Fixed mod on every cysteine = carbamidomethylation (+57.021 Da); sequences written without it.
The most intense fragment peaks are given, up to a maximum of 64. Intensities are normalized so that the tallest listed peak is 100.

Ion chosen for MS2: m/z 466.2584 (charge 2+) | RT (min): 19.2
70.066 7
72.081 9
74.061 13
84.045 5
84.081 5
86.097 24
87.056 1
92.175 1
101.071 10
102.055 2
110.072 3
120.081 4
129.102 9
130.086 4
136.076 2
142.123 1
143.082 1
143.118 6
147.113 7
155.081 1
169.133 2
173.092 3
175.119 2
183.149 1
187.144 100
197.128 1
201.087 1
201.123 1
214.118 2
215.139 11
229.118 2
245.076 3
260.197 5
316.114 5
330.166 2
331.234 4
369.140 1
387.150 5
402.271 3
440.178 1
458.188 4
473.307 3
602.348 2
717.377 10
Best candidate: TLDEAAALK (99%)
PTMs: none | Molecular formula: C40H70N10O15 | Theoretical neutral mass: 930.5022 Da | Mass error: +0.0 ppm | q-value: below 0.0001 | Taxon: Aliivibrio salmonicida | Measured neutral mass: 930.502 Da | Stretches of unproven order: T1-L2
Ions assigned: 147.113 [y1], 260.197 [y2], 331.234 [y3], 402.271 [y4], 473.307 [y5], 602.348 [y6], 717.377 [y7], 215.139 [b2], 330.166 [b3], 129.102 [y1-18], 130.086 [y1-17], 197.128 [b2-18], 74.061 [a1], 187.144 [a2], 143.082 [int(AA)], 173.092 [int(EA-28)], 201.087 [int(EA)], 201.123 [int(LD-28)], 214.118 [int(AAA)], 229.118 [int(LD)], 245.076 [int(DE)], 316.114 [int(DEA)], 387.150 [int(DEAA)], 84.045 [Imm-E-18], 84.081 [Imm-K-17], 86.097 [Imm-L/I], 102.055 [Imm-E]

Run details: Source organism: Aliivibrio salmonicida LFI1238. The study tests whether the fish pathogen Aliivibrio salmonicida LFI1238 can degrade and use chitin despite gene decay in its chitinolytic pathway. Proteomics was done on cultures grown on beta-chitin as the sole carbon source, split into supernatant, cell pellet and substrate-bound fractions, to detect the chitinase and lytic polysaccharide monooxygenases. The protease used was trypsin. Spectra from Q Exactive, fragmentation method HCD.